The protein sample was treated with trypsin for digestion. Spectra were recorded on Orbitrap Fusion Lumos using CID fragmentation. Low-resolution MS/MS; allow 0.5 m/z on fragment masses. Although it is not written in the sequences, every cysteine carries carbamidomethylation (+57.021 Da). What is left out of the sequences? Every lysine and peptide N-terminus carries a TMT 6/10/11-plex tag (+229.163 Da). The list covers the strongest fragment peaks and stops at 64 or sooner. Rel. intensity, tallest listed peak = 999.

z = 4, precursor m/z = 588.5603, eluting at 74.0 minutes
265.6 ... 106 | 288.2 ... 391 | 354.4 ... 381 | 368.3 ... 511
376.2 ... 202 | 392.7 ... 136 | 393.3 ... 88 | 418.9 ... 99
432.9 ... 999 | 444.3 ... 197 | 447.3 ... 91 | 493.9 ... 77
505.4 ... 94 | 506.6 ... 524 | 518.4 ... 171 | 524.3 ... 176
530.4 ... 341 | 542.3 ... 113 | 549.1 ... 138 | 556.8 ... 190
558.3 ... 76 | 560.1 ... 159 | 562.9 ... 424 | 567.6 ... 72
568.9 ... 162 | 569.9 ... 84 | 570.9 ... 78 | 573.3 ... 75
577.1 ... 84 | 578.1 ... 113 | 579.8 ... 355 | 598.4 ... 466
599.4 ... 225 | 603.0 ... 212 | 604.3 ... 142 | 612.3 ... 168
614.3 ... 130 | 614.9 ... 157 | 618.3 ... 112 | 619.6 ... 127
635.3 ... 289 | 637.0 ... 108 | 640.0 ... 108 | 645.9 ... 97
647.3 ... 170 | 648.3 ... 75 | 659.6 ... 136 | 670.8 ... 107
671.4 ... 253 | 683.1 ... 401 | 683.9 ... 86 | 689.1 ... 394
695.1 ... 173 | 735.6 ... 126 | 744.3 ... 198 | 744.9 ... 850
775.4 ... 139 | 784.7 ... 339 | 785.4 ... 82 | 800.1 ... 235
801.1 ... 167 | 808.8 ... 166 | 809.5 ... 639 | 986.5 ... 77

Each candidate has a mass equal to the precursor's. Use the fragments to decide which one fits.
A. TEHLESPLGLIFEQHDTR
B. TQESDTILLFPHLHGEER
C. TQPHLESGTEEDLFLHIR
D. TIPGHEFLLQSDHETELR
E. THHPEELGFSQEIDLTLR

D

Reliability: secure
Ion assignments: y2 (288.2), y4 (518.4), y5 (647.3), y8 (986.5), y8++ (493.9), y10++ (614.3), y11++ (670.8), y12++ (744.3), y13++ (808.8), b2 (444.3), b4 (598.4), b5++ (368.3), b6++ (432.9), b7++ (506.6), b8++ (562.9), b9++ (619.6), b16+++ (689.1), b5 or y12-H2O++ (735.6), b12++ or y6 (784.7), b4 13C (599.4), y5 13C (648.3)